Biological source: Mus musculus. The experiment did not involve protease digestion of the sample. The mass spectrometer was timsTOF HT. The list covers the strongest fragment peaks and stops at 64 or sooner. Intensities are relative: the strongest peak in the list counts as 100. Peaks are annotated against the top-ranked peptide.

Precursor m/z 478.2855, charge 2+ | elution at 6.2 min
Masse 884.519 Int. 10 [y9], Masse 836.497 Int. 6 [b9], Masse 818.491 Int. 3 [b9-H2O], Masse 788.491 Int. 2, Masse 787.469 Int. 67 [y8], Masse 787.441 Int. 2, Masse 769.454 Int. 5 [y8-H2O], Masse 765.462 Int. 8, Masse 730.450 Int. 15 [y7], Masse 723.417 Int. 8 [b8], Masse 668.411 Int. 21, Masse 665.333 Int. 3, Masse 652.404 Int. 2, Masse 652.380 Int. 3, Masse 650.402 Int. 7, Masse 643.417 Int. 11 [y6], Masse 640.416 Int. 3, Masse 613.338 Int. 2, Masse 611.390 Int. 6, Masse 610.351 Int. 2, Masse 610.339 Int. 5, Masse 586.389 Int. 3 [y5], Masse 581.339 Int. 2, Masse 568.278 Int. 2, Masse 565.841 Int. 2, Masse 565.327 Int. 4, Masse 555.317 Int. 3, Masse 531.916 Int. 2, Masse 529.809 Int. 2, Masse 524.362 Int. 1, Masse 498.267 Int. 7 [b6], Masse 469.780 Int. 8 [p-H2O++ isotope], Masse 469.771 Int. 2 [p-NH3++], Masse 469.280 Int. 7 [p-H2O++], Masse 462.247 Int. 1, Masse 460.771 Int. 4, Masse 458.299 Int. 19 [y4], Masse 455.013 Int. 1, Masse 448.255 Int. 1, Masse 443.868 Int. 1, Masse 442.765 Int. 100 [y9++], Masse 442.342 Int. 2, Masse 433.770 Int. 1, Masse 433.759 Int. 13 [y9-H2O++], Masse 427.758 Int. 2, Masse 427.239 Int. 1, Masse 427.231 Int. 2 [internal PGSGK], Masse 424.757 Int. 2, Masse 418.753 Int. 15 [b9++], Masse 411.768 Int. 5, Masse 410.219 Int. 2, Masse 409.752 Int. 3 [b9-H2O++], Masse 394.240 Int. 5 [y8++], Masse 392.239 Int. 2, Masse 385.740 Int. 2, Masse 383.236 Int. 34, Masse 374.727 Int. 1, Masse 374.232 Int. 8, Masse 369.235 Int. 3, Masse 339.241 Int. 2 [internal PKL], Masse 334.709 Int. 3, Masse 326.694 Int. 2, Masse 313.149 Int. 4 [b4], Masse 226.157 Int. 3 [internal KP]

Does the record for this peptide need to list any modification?
No modification to report.

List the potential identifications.
APGSGKPKLT
Conf.: firm, 99%

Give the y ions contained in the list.
y4, y5, y6, y7, y8 and y9.

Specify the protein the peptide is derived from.
Tricarboxylate transport protein, mitochondrial (Slc25a1, Q8JZU2), residues 14 to 23.

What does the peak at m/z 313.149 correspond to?
The peak at m/z 313.149 comes from b4, that is, the first 4 residues (APGS), charge 1+.